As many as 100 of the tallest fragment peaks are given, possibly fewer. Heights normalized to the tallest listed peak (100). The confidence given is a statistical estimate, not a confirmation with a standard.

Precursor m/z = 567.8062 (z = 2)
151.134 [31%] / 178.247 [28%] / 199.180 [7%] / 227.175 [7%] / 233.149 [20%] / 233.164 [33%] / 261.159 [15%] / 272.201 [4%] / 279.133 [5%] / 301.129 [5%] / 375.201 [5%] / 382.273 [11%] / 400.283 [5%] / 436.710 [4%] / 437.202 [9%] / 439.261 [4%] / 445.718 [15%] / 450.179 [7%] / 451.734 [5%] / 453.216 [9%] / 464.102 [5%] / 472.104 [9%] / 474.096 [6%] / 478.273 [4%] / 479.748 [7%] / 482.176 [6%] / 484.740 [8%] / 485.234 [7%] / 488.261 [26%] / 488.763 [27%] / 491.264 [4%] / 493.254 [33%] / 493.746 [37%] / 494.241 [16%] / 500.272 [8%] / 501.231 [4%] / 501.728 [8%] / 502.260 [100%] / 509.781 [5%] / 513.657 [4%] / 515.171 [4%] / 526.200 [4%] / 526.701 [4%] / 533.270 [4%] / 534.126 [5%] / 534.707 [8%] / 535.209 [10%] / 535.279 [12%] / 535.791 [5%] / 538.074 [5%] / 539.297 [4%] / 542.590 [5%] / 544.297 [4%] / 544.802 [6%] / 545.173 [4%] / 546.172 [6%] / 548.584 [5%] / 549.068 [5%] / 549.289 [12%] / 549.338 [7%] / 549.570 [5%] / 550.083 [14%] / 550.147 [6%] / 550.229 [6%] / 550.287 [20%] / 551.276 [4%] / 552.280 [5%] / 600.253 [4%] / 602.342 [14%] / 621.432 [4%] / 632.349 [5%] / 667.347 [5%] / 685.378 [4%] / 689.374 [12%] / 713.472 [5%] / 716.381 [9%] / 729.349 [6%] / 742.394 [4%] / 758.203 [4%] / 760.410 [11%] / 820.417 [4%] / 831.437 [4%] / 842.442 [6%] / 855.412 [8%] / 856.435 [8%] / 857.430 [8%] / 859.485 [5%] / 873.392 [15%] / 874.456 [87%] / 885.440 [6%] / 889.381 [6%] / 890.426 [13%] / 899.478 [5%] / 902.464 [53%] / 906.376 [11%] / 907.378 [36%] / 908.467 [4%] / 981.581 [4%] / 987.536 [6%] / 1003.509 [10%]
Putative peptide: FINARNWTL - 0.99
Modifications: none | Elemental formula: C53H79N15O13 | Backbone bonds with an ion: 8 of 8 | Residues whose order the peaks leave open: none
What each peak is: b8^2+ at 502.260, y7 at 874.456, b7 at 902.464, b8-NH3^2+ at 493.746, a2 at 233.164, b8-H2O^2+ at 493.254, y2 at 233.149, b2 at 261.159, b5 at 602.342, y5 at 689.374, y6 at 760.410, b8 at 1003.509, b6 at 716.381, y7-NH3 at 857.430, y7-H2O at 856.435, y8 at 987.536, b7-NH3 at 885.440, internal NW at 301.129, b7^2+ at 451.734, b3 at 375.201, y6-H2O at 742.394, y4 at 533.270

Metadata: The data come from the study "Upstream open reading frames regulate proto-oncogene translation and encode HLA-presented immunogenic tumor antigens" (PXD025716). The sample derives from Homo sapiens. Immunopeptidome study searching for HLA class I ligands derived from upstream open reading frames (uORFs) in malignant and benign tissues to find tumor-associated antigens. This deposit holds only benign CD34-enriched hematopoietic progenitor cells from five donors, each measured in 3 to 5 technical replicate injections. Sample conditions: material: CD34-enriched hematopoietic progenitor cells from mobilized blood; clinical group: benign (no hematological malignancy); extract: HLA class I peptides (W6/32 immunoaffinity); method: nano-LC-MS/MS, Orbitrap Fusion Lumos, CID, positive. The analysis was done without digesting the sample with a protease. Fragmentation was done with CID.